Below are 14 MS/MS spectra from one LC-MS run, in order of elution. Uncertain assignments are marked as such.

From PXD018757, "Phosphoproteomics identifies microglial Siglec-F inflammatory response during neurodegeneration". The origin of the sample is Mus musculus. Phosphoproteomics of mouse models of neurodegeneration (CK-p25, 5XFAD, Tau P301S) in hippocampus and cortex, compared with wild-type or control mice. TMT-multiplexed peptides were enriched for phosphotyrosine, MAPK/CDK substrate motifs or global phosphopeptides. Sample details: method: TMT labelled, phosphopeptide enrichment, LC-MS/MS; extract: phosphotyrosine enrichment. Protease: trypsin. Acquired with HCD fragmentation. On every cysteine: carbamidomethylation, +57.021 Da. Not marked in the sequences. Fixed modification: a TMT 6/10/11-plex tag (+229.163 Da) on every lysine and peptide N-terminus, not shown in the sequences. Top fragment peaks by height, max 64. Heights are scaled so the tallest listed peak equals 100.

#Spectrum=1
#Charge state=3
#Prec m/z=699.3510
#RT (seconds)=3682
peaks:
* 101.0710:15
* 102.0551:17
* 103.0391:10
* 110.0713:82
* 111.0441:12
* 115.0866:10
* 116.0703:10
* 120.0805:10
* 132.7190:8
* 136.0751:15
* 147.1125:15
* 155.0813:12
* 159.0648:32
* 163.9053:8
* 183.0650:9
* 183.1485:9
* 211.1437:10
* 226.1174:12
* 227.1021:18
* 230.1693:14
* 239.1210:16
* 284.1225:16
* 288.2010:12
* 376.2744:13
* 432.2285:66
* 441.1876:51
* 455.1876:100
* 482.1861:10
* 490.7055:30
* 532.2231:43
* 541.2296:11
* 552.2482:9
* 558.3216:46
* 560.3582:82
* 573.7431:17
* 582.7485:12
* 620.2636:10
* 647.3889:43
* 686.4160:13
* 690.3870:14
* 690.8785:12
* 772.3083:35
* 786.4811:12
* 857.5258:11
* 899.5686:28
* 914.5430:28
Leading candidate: SDPY(+79.97)HATTGPLSPSK [99%]
Calculated mass: 2095.0393 Da | Bonds covered: 10 of 14 | Organism: Mus musculus | Residues the ladder does not order: S1-D2, P3-Y4, P10-L11, P13-S14
Interpreted peaks: 376.2744 [y1], 560.3582 [y3], 647.3889 [y4], 857.5258 [y6], 914.5430 [y7], 432.2285 [b2], 772.3083 [b4], 455.1876 [b5²⁺], 490.7055 [b6²⁺], 541.2296 [b7²⁺], 620.2636 [b9²⁺], 532.2231 [b7-H2O²⁺], 582.7485 [b8-H2O²⁺], 155.0813 [internal GP], 183.1485 [internal PL-CO], 211.1437 [internal PL], 110.0713 [imm. H], 136.0751 [imm. Y], 230.1693 [cleaved tag]

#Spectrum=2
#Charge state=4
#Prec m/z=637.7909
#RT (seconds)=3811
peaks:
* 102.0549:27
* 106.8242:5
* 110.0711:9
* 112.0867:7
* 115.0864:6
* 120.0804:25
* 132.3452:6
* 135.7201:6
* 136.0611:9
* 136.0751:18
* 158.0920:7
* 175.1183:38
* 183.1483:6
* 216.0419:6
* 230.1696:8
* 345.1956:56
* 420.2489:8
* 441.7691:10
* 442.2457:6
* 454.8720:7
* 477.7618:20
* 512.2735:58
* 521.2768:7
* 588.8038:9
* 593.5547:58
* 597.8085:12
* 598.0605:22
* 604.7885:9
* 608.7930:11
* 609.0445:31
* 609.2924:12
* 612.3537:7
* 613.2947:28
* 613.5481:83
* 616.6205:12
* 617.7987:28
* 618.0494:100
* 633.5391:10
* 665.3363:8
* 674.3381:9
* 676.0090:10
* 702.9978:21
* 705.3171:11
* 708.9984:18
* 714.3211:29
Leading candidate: DPLGARDS(+79.97)PGRESQY(+79.97)QNLR [70%]; else DPLGARDS(+79.97)PGRES(+79.97)QYQNLR [15%]
Organism: Mus musculus
Interpreted peaks for the first candidate: 175.1183 [y1], 714.3211 [y11²⁺], 345.1956 [b1], 442.2457 [b2], 612.3537 [b4], 420.2489 [b6²⁺], 477.7618 [b7²⁺], 158.0920 [y1-NH3], 705.3171 [y11-H2O²⁺], 512.2735 [b8-H3PO4²⁺], 613.2947 [precursor-H3PO4⁴⁺], 633.5391 [precursor-NH3⁴⁺], 102.0549 [imm. E], 112.0867 [imm. R-NH3], 136.0751 [imm. Y], 216.0419 [imm. Y(ph)], 230.1696 [cleaved tag]

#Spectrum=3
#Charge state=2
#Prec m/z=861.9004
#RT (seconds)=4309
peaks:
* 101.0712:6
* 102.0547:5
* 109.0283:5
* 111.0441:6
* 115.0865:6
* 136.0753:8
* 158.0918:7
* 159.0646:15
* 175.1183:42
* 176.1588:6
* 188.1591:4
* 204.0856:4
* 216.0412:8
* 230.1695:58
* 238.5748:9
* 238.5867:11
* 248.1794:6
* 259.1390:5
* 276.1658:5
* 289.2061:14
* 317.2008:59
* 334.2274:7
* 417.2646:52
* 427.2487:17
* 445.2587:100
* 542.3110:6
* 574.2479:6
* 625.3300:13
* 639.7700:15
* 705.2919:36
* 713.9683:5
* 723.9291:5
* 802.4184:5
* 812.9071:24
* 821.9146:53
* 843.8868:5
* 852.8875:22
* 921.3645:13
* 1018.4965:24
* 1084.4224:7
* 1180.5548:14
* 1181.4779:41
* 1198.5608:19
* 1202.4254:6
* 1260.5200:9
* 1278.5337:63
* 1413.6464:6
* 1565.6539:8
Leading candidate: SQPPYTDY(+79.97)VSTR [98%]
Calculated mass: 1721.7865 Da | Bonds covered: 8 of 11 | Organism: Mus musculus | Residues the ladder does not order: T6-D7, Y8-S10
Interpreted peaks: 175.1183 [y1], 276.1658 [y2], 705.2919 [y5], 921.3645 [y7], 1084.4224 [y8], 1181.4779 [y9], 1278.5337 [y10], 639.7700 [y10²⁺], 317.2008 [b1], 445.2587 [b2], 542.3110 [b3], 802.4184 [b5], 1018.4965 [b7], 158.0918 [y1-NH3], 259.1390 [y2-NH3], 1260.5200 [y10-H2O], 427.2487 [b2-H2O], 289.2061 [a1], 417.2646 [a2], 812.9071 [precursor-H3PO4²⁺], 852.8875 [precursor-H2O²⁺], 574.2479 [internal PPYTD], 101.0712 [imm. Q], 136.0753 [imm. Y], 216.0412 [imm. Y(ph)], 230.1695 [cleaved tag]

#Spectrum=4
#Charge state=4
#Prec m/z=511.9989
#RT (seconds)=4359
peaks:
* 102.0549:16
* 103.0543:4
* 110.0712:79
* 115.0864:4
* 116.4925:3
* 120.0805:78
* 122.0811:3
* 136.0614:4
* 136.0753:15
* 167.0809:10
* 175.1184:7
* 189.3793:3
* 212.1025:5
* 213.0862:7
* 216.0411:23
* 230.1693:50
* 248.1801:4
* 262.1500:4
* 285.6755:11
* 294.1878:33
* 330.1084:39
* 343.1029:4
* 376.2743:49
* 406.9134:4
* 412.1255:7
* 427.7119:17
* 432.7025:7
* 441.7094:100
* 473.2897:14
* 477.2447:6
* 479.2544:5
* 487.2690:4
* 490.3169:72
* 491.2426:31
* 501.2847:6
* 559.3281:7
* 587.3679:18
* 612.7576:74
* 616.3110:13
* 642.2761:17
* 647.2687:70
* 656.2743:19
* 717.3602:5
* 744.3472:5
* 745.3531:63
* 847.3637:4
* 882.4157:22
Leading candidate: AGEEEHVY(+79.97)SFPNK [99%]
Calculated mass: 2043.9709 Da | Bonds covered: 10 of 12 | Organism: Mus musculus | Residues the ladder does not order: A1-E3
Interpreted peaks: 376.2743 [y1], 490.3169 [y2], 587.3679 [y3], 294.1878 [y3²⁺], 487.2690 [b3], 616.3110 [b4], 745.3531 [b5], 882.4157 [b6], 441.7094 [b6²⁺], 491.2426 [b7²⁺], 612.7576 [b8²⁺], 656.2743 [b9²⁺], 473.2897 [y2-NH3], 285.6755 [y3-NH3²⁺], 432.7025 [b6-H2O²⁺], 647.2687 [b9-H2O²⁺], 717.3602 [a5], 212.1025 [internal PN], 343.1029 [internal VY(+79.97)], 102.0549 [imm. E], 110.0712 [imm. H], 120.0805 [imm. F], 136.0753 [imm. Y], 216.0411 [imm. Y(ph)], 230.1693 [cleaved tag]

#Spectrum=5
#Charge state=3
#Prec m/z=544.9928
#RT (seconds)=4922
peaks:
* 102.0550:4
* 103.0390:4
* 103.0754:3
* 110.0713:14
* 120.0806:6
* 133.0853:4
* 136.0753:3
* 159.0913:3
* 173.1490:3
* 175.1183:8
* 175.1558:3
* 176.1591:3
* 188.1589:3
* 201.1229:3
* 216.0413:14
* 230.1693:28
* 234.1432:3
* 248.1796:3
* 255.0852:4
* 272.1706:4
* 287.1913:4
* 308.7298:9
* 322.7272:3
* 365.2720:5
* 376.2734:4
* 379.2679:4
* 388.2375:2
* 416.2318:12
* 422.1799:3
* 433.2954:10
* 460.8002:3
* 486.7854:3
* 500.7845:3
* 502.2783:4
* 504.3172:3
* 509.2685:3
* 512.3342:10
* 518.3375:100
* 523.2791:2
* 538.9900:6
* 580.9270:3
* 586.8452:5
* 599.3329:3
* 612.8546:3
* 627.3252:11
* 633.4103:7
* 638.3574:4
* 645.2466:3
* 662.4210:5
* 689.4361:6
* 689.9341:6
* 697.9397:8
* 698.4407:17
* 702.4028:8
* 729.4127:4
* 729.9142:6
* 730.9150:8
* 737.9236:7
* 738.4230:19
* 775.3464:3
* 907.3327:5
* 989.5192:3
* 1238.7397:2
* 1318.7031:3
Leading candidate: GKLY(+79.97)SLGK [90%]
Calculated mass: 1631.9620 Da | Bonds covered: 6 of 7 | Organism: Mus musculus | Residues the ladder does not order: S5-L6
Interpreted peaks: 376.2734 [y1], 433.2954 [y2], 633.4103 [y4], 989.5192 [y6], 287.1913 [b1], 322.7272 [b2²⁺], 379.2679 [b3²⁺], 500.7845 [b4²⁺], 512.3342 [precursor-H3PO4³⁺], 538.9900 [precursor-H2O³⁺], 136.0753 [imm. Y], 216.0413 [imm. Y(ph)], 230.1693 [cleaved tag]

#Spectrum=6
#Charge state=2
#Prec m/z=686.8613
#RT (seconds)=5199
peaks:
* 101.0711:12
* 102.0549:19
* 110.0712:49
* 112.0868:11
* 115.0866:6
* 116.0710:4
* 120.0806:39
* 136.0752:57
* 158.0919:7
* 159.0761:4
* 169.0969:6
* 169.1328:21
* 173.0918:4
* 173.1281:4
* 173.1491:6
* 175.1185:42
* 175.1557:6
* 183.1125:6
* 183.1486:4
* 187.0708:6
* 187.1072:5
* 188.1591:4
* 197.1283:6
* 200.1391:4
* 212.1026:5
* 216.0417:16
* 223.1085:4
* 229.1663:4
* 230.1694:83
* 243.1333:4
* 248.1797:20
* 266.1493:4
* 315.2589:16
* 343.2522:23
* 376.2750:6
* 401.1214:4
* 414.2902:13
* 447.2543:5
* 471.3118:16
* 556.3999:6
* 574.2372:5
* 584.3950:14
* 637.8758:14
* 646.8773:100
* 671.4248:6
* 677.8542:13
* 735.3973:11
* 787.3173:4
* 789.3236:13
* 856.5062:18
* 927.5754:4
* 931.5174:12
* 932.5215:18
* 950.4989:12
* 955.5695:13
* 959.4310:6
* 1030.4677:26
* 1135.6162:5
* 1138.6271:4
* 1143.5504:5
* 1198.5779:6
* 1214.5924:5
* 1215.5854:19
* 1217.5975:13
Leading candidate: LAGISQGVY(+79.97)R [99%]
Calculated mass: 1371.7115 Da | Bonds covered: 9 of 9 | Organism: Mus musculus | Residues the ladder does not order: none
Interpreted peaks: 175.1185 [y1], 574.2372 [y4], 789.3236 [y6], 959.4310 [y8], 1030.4677 [y9], 343.2522 [b1], 414.2902 [b2], 471.3118 [b3], 584.3950 [b4], 671.4248 [b5], 856.5062 [b7], 955.5695 [b8], 158.0919 [y1-NH3], 401.1214 [y2-NH3], 315.2589 [a1], 556.3999 [a4], 927.5754 [a8], 637.8758 [precursor-H3PO4²⁺], 677.8542 [precursor-H2O²⁺], 101.0711 [imm. Q], 112.0868 [imm. R-NH3], 136.0752 [imm. Y], 216.0417 [imm. Y(ph)], 230.1694 [cleaved tag]

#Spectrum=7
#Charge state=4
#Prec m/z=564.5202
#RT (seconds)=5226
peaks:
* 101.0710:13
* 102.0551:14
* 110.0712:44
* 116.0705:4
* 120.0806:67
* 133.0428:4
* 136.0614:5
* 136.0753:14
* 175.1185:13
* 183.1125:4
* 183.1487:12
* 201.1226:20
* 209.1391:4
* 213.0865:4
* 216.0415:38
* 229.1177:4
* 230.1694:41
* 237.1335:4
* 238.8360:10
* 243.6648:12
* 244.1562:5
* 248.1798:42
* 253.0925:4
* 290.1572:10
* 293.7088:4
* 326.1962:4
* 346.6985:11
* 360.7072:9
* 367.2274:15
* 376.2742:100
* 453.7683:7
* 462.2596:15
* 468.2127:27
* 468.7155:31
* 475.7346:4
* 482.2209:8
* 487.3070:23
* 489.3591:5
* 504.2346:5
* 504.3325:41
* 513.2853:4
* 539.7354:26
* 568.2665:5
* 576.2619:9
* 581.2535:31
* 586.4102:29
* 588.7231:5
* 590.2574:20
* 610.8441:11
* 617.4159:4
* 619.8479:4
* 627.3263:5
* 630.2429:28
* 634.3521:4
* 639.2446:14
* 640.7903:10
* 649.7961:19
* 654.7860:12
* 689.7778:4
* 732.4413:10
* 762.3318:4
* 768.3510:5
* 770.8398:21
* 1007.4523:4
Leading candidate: RQHS(+79.97)Y(+79.97)DTFVDLQK [99%]
Calculated mass: 2254.0590 Da | Bonds covered: 8 of 12 | Organism: Mus musculus | Residues the ladder does not order: R1-Q2, S4-D6, F8-V9
Interpreted peaks: 376.2742 [y1], 504.3325 [y2], 617.4159 [y3], 732.4413 [y4], 581.2535 [y11³⁺], 326.1962 [b3²⁺], 588.7231 [b6²⁺], 639.2446 [b7²⁺], 487.3070 [y2-NH3], 244.1562 [y2-NH3²⁺], 360.7072 [b4-H3PO4²⁺], 482.2209 [b5-H3PO4²⁺], 539.7354 [b6-H3PO4²⁺], 590.2574 [b7-H3PO4²⁺], 630.2429 [b7-H2O²⁺], 770.8398 [b10-H3PO4²⁺], 201.1226 [internal DL-CO], 229.1177 [internal DL], 101.0710 [imm. Q], 110.0712 [imm. H], 120.0806 [imm. F], 136.0753 [imm. Y], 216.0415 [imm. Y(ph)], 230.1694 [cleaved tag]

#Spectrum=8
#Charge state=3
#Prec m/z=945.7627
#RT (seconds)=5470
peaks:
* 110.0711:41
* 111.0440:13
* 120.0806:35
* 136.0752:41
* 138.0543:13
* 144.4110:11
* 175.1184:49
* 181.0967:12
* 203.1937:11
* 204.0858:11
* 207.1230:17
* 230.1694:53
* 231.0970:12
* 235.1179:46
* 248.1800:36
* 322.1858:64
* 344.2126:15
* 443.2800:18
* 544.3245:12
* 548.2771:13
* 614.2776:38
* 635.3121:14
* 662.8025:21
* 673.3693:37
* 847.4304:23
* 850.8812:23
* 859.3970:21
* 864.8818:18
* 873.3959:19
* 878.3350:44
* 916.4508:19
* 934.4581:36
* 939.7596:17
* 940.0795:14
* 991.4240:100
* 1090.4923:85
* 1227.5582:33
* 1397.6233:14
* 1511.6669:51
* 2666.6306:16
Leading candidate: NVTESSSFSGGDNPHVLY(+79.97)SPEFR [99%]
Calculated mass: 2834.2752 Da | Bonds covered: 16 of 22 | Organism: Mus musculus | Residues the ladder does not order: F8-D12, P20-E21
Interpreted peaks: 175.1184 [y1], 322.1858 [y2], 548.2771 [y4], 635.3121 [y5], 878.3350 [y6], 991.4240 [y7], 1090.4923 [y8], 1227.5582 [y9], 614.2776 [y9²⁺], 662.8025 [y10²⁺], 344.2126 [b1], 443.2800 [b2], 544.3245 [b3], 673.3693 [b4], 847.4304 [b6], 934.4581 [b7], 1397.6233 [b12], 1511.6669 [b13], 873.3959 [b15²⁺], 916.4508 [b7-H2O], 864.8818 [b15-NH3²⁺], 939.7596 [precursor-H2O³⁺], 940.0795 [precursor-NH3³⁺], 207.1230 [internal PH-CO], 231.0970 [internal TE], 235.1179 [internal PH], 110.0711 [imm. H], 120.0806 [imm. F], 136.0752 [imm. Y], 230.1694 [cleaved tag]

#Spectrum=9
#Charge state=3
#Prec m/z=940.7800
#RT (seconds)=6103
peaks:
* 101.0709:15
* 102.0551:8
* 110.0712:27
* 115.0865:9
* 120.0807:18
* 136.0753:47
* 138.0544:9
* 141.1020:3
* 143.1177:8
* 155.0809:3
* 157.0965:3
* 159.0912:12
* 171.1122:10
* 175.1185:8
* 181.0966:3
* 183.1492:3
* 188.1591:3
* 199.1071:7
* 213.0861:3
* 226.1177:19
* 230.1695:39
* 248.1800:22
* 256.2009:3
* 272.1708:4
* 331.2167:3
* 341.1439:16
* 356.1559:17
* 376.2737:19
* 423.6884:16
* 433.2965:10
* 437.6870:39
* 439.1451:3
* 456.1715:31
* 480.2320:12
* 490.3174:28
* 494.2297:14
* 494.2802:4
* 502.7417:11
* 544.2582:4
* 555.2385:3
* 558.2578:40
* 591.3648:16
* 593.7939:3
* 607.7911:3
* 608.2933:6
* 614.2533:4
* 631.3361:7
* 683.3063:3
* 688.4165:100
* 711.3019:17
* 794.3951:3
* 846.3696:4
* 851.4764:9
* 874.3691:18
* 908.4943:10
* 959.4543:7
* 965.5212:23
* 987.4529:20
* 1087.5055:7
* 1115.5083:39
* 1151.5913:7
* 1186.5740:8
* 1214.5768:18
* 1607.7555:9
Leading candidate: TY(+79.97)HYLQVPQDDWGGYPTGGK [75%]; else TYHY(+79.97)LQVPQDDWGGYPTGGK [25%]
Organism: Mus musculus
Interpreted peaks for the first candidate: 376.2737 [y1], 433.2965 [y2], 490.3174 [y3], 591.3648 [y4], 688.4165 [y5], 851.4764 [y6], 908.4943 [y7], 965.5212 [y8], 1151.5913 [y9], 331.2167 [b1], 711.3019 [b3], 356.1559 [b3²⁺], 874.3691 [b4], 437.6870 [b4²⁺], 987.4529 [b5], 494.2297 [b5²⁺], 1115.5083 [b6], 558.2578 [b6²⁺], 1214.5768 [b7], 607.7911 [b7²⁺], 683.3063 [a3], 846.3696 [a4], 959.4543 [a5], 1186.5740 [a7], 171.1122 [internal PT-CO], 181.0966 [internal PT-H2O], 199.1071 [internal PT], 226.1177 [internal PQ], 341.1439 [internal PQD], 456.1715 [internal PQDD], 101.0709 [imm. Q], 110.0712 [imm. H], 136.0753 [imm. Y], 159.0912 [imm. W], 230.1695 [cleaved tag]

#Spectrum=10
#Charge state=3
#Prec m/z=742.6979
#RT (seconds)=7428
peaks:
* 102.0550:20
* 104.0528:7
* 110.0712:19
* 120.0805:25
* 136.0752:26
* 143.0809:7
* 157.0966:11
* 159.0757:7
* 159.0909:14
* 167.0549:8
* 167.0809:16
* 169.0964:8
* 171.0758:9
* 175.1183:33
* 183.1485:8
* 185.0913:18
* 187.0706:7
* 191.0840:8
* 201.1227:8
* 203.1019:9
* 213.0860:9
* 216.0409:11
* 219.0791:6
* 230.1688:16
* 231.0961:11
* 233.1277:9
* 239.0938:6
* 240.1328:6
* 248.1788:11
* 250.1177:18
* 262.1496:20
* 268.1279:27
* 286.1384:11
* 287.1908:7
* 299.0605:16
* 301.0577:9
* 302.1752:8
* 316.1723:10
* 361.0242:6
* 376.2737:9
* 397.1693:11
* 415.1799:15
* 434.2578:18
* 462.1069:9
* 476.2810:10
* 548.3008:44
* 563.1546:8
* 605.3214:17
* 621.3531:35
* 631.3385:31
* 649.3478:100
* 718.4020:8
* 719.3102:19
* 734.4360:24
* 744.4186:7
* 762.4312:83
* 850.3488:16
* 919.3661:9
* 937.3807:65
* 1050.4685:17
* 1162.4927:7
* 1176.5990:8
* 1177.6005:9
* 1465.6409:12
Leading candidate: GFNTLPSTEISMY(+79.97)TLSR [90%]
Calculated mass: 2225.0642 Da | Bonds covered: 12 of 16 | Organism: Mus musculus | Residues the ladder does not order: P6-E9, T14-L15
Interpreted peaks: 175.1183 [y1], 262.1496 [y2], 476.2810 [y4], 719.3102 [y5], 850.3488 [y6], 937.3807 [y7], 1050.4685 [y8], 287.1908 [b1], 434.2578 [b2], 548.3008 [b3], 649.3478 [b4], 762.4312 [b5], 1176.5990 [b9], 919.3661 [y7-H2O], 631.3385 [b4-H2O], 744.4186 [b5-H2O], 621.3531 [a4], 734.4360 [a5], 157.0966 [internal PS-CO], 167.0809 [internal PS-H2O], 185.0913 [internal PS], 191.0840 [internal SM-CO], 201.1227 [internal IS], 203.1019 [internal TE-CO], 213.0860 [internal TE-H2O], 219.0791 [internal SM], 231.0961 [internal TE], 268.1279 [internal PST-H2O], 286.1384 [internal PST], 415.1799 [internal PSTE], 462.1069 [internal SMY(+79.97)], 563.1546 [internal SMY(+79.97)T], 102.0550 [imm. E], 104.0528 [imm. M], 120.0805 [imm. F], 136.0752 [imm. Y], 216.0409 [imm. Y(ph)], 230.1688 [cleaved tag], 1177.6005 [b9 13C]

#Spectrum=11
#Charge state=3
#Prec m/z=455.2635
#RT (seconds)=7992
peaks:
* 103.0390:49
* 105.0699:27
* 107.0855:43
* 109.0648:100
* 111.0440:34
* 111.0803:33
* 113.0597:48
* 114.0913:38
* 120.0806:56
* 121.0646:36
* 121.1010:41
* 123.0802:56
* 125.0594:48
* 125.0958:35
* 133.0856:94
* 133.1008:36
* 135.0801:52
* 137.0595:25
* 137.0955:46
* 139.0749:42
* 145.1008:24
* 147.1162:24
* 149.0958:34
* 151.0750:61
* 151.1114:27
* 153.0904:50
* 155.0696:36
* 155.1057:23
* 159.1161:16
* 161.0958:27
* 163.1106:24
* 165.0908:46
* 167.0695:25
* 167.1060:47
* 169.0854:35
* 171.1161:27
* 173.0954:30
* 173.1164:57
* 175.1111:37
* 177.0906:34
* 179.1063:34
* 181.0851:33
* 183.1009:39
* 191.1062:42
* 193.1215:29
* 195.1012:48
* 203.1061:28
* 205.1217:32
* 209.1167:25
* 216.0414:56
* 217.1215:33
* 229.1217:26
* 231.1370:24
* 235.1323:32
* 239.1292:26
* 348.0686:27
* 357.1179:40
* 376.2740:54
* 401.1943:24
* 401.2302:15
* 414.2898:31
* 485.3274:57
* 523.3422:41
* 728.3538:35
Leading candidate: IAAY(+79.97)LFK [90%]
Calculated mass: 1362.7718 Da | Bonds covered: 5 of 6 | Residues the ladder does not order: I1-A2
Interpreted peaks: 376.2740 [y1], 523.3422 [y2], 414.2898 [b2], 485.3274 [b3], 728.3538 [b4], 120.0806 [imm. F], 216.0414 [imm. Y(ph)]

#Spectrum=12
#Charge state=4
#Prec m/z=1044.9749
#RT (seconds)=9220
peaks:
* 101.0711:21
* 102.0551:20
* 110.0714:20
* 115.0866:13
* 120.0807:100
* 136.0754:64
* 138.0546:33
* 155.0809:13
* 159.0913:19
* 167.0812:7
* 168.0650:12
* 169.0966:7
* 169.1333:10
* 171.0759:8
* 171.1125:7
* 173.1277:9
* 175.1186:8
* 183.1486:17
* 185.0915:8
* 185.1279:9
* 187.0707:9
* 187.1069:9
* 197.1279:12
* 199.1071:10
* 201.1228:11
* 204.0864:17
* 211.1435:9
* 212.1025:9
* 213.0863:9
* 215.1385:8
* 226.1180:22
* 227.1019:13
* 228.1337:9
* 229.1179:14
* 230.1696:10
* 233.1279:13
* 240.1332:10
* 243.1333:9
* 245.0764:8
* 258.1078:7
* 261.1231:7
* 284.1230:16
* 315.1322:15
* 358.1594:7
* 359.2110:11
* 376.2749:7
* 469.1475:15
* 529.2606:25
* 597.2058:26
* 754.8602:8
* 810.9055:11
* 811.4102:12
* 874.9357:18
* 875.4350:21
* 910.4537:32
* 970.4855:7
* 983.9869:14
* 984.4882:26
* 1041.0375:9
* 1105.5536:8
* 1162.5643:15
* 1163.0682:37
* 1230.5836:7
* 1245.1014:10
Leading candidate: EPEERPTFEYLQAFLEDY(+79.97)FTSTEPQYQPGENL [30%]; else EPEERPTFEYLQAFLEDYFTSTEPQY(+79.97)QPGENL [30%]
Interpreted peaks for the first candidate: 529.2606 [y5], 359.2110 [b1], 810.9055 [b11²⁺], 874.9357 [b12²⁺], 910.4537 [b13²⁺], 983.9869 [b14²⁺], 1162.5643 [b17²⁺], 228.1337 [y2-H2O], 229.1179 [y2-NH3], 358.1594 [y3-NH3], 284.1230 [internal PGE], 101.0711 [imm. Q], 102.0551 [imm. E], 120.0807 [imm. F], 136.0754 [imm. Y], 230.1696 [cleaved tag], 811.4102 [b11²⁺ 13C], 875.4350 [b12²⁺ 13C], 984.4882 [b14²⁺ 13C], 1163.0682 [b17²⁺ 13C]

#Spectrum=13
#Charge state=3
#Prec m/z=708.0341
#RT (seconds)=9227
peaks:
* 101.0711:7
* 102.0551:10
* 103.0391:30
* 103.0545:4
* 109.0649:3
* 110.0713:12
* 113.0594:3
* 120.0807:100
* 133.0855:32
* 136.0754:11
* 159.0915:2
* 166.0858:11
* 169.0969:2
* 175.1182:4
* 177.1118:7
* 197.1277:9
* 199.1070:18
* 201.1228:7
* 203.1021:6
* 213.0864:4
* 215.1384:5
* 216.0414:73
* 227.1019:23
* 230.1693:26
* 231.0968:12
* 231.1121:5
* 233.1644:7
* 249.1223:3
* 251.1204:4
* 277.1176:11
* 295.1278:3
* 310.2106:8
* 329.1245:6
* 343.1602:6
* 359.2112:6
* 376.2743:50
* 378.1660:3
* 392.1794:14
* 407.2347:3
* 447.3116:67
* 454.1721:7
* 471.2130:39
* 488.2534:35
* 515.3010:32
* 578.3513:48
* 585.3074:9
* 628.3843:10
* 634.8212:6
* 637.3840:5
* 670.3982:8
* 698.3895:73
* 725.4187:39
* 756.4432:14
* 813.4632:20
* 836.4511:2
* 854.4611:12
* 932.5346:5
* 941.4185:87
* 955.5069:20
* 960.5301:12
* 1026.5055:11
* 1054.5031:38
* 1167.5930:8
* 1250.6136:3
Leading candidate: EEPIY(+79.97)IITEFMAK [99%]
Calculated mass: 2121.0875 Da | Bonds covered: 12 of 12 | Organism: Mus musculus | Residues the ladder does not order: none
Interpreted peaks: 376.2743 [y1], 447.3116 [y2], 578.3513 [y3], 725.4187 [y4], 854.4611 [y5], 955.5069 [y6], 359.2112 [b1], 488.2534 [b2], 585.3074 [b3], 698.3895 [b4], 941.4185 [b5], 1054.5031 [b6], 1167.5930 [b7], 836.4511 [y5-H2O], 1250.6136 [b8-H2O], 670.3982 [a4], 1026.5055 [a6], 197.1277 [internal IT-H2O], 199.1070 [internal EP-CO], 203.1021 [internal TE-CO], 213.0864 [internal TE-H2O], 215.1384 [internal IT], 227.1019 [internal EP], 231.0968 [internal TE], 249.1223 [internal EF-CO], 277.1176 [internal EF], 378.1660 [internal TEF], 454.1721 [internal PIY(+79.97)], 102.0551 [imm. E], 120.0807 [imm. F], 136.0754 [imm. Y], 216.0414 [imm. Y(ph)], 230.1693 [cleaved tag]

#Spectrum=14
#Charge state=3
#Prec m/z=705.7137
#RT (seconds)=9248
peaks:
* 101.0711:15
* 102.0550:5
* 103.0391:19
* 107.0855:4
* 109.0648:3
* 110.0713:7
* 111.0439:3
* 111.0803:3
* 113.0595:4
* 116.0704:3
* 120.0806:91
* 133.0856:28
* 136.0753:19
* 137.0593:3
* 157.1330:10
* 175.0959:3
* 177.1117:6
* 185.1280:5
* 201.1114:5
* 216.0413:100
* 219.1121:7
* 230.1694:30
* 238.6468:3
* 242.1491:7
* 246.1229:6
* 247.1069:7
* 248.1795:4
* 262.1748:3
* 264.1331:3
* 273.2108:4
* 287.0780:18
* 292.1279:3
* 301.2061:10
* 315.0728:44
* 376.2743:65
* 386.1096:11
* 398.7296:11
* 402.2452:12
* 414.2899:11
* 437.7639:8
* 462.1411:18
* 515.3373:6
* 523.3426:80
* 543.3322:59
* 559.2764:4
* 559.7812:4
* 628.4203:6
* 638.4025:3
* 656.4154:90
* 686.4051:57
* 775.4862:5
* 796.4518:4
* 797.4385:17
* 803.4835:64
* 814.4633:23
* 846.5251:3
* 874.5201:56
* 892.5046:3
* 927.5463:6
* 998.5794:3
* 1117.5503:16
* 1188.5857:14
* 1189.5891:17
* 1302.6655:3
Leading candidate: ALEIFAY(+79.97)ALQYFK [99%]
Calculated mass: 2114.1259 Da | Bonds covered: 12 of 12 | Organism: Mus musculus | Residues the ladder does not order: none
Interpreted peaks: 376.2743 [y1], 523.3426 [y2], 262.1748 [y2²⁺], 686.4051 [y3], 814.4633 [y4], 927.5463 [y5], 998.5794 [y6], 301.2061 [b1], 414.2899 [b2], 543.3322 [b3], 656.4154 [b4], 803.4835 [b5], 874.5201 [b6], 1117.5503 [b7], 1188.5857 [b8], 796.4518 [y4-H2O], 797.4385 [y4-NH3], 638.4025 [b4-H2O], 273.2108 [a1], 515.3373 [a3], 628.4203 [a4], 775.4862 [a5], 846.5251 [a6], 157.1330 [internal AL-CO], 185.1280 [internal AL], 219.1121 [internal FA], 242.1491 [internal LQ], 264.1331 [internal QY-CO], 287.0780 [internal AY(+79.97)-CO], 292.1279 [internal QY], 315.0728 [internal AY(+79.97)], 386.1096 [internal AY(+79.97)A], 462.1411 [internal FAY(+79.97)], 101.0711 [imm. Q], 102.0550 [imm. E], 120.0806 [imm. F], 136.0753 [imm. Y], 216.0413 [imm. Y(ph)], 230.1694 [cleaved tag], 1189.5891 [b8 13C]